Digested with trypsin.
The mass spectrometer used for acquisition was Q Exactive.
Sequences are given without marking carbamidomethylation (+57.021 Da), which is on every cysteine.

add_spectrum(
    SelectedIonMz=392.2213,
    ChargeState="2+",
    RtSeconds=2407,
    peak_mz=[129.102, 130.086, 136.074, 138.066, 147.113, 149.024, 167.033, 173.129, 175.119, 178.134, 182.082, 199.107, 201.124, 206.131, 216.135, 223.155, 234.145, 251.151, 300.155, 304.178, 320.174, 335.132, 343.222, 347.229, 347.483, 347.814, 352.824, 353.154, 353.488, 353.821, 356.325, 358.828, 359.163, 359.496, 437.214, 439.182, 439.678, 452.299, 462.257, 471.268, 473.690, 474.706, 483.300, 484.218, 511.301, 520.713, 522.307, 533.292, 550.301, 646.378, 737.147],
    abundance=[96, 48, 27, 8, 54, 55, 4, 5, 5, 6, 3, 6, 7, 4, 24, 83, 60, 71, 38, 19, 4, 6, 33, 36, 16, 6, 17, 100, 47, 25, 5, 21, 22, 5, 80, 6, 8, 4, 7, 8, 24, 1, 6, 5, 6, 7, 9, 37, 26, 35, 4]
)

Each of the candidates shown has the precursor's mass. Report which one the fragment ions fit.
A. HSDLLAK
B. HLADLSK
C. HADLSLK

B, HLADLSK.

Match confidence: 99%
What each peak is:
129.102: y1-H2O
223.155: a2
437.214: b4
251.151: b2
234.145: y2
147.113: y1
130.086: y1-NH3
300.155: internal-LAD
533.292: y5
347.229: y3
646.378: y6
550.301: b5
216.135: y2-H2O
304.178: b3-H2O
522.307: a5
201.124: internal-LS
462.257: y4
173.129: internal-LS-CO